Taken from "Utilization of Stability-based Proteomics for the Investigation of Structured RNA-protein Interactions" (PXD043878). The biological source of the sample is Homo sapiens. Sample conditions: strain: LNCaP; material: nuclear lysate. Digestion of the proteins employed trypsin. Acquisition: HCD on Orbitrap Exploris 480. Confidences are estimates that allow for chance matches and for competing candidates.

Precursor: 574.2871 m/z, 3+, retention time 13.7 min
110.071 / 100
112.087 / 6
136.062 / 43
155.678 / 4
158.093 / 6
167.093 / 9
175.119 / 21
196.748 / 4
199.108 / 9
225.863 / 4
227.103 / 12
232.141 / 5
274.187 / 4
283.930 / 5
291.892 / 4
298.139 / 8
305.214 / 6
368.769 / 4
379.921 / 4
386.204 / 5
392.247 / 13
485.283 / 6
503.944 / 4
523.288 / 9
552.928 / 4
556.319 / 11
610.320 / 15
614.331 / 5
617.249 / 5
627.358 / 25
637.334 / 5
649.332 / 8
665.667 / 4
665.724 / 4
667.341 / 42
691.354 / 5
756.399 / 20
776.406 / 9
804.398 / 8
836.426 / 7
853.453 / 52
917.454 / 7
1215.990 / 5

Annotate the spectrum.
175.119 (y1 +R); 274.187 (y2 +V); 691.354 (y6); 917.454 (y8 +PE); 392.247 (b1 +[TMTpro]-S); 523.288 (b2 +M); 610.320 (b3 +S); 667.341 (b4 +G); 804.398 (b5 +H); 158.093 (y1-17); 485.283 (y4-64); 556.319 (y5-64); 627.358 (y6-64); 756.399 (y7-64); 853.453 (y8-64); 649.332 (b4-18); 776.406 (a5); 199.108 (int PE-28); 227.103 (int PE); 298.139 (int PEA); 110.071 (imm. H); 112.087 (imm. R-17); 305.214 (whole tag)

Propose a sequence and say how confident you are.
[TMTpro]-SMSGHPEAAQM[Oxidation]VR [very strong, 99%]